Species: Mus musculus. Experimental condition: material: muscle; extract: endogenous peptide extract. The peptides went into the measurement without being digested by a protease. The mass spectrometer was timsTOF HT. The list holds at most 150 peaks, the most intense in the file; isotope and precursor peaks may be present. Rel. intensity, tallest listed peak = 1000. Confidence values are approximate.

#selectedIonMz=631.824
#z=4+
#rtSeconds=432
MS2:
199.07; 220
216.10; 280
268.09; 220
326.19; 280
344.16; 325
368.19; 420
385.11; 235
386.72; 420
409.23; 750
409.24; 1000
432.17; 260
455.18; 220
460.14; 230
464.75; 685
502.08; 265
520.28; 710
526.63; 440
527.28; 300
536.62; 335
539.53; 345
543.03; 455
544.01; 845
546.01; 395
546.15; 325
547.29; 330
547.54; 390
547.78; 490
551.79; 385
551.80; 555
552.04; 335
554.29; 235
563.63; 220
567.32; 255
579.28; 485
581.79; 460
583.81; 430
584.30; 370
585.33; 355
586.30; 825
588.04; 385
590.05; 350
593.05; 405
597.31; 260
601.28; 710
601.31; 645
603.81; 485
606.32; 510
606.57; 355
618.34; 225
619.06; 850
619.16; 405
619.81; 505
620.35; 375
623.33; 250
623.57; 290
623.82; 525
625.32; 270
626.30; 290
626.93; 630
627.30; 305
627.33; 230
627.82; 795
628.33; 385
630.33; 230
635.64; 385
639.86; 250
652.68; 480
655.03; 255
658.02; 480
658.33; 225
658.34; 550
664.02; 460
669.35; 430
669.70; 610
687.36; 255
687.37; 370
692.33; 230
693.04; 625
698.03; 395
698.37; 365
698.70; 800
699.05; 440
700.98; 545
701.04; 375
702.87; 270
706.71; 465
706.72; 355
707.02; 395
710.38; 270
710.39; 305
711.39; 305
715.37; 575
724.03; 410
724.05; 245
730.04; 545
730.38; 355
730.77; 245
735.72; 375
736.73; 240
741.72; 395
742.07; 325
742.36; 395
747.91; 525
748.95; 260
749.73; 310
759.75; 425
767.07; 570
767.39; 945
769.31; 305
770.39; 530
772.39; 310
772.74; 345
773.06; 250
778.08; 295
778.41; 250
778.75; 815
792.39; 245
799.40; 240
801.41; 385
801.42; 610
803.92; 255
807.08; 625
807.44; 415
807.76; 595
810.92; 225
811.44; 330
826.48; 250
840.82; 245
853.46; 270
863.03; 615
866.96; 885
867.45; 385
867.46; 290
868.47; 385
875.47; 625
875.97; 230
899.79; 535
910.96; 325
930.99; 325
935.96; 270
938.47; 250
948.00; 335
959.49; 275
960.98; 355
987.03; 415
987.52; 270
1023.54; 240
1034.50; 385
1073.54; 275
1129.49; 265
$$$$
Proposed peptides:
- SQLKSQGAQLKSYGQQKSQQQSS, 90%
Calculated mass: 2523.2677 Da
Share of listed intensity explained: 12%
Bonds covered: 10 of 22
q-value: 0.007
Precursor neutral mass: 2523.267 Da
Peak annotations: 866.96 -> b16^2+; 464.75 -> b9^2+; 807.08 -> b22^3+; 770.39 -> y21^3+; 742.36 -> y13^2+; 1034.50 -> y19^2+; 585.33 -> b11^2+; 930.99 -> b17^2+; 710.39 -> b13^2+; 711.39 -> b7-18; 527.28 -> b5-17; 778.08 -> b21^3+; 867.46 -> b16^2+ M+1; 216.10 -> b2; 432.17 -> y4-17; 778.41 -> b21^3+ M+1; 792.39 -> y7; 627.33 -> prec-18^4+; 199.07 -> b2-17